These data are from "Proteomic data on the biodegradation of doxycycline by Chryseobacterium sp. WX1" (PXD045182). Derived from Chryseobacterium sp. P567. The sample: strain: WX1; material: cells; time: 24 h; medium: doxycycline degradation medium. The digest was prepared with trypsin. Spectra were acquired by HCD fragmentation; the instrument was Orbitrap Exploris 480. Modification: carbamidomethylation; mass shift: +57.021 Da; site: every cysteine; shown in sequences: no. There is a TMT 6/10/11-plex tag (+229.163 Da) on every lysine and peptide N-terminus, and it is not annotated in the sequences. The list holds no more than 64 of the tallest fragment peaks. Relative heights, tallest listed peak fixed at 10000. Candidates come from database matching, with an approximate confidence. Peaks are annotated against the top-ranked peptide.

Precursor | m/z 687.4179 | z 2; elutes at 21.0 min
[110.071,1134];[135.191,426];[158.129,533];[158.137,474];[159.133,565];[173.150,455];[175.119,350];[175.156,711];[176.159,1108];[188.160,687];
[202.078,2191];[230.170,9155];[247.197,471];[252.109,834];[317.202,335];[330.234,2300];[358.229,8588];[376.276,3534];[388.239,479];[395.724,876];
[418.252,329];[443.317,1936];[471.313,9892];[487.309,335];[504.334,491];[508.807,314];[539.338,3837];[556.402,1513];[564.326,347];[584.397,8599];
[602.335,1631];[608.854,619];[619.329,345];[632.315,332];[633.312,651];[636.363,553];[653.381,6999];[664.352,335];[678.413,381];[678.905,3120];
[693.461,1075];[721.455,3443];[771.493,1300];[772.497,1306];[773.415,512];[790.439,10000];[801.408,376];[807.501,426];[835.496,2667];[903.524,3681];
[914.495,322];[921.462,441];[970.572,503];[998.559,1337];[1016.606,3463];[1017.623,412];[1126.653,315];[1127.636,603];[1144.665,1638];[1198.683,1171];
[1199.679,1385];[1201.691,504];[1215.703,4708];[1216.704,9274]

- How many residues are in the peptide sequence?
  The peptide has 7 residues.

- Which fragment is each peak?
  376.276 y1 +K
539.338 y2 +Y
653.381 y3 +N
790.439 y4 +H
395.724 y4(2+)
903.524 y5 +I
1016.606 y6 +L
508.807 y6(2+)
358.229 b1 +Q
471.313 b2 +L
584.397 b3 +I
721.455 b4 +H
835.496 b5 +N
418.252 b5(2+)
998.559 b6 +Y
773.415 y4-NH3
330.234 a1
443.317 a2
556.402 a3
693.461 a4
807.501 a5
970.572 a6
678.413 precursor-H2O(2+)
678.905 precursor-NH3(2+)
252.109 internal HN
110.071 imm H
230.170 tag ion

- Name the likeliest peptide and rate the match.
  #1 QLIHNYK (high, 99%)

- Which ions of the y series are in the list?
  y1, y2, y3, y4, y5 and y6.

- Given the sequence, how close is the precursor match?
  Compared with the calculated m/z (687.4189), the error amounts to -1.5 ppm.

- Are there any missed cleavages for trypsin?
  There are none.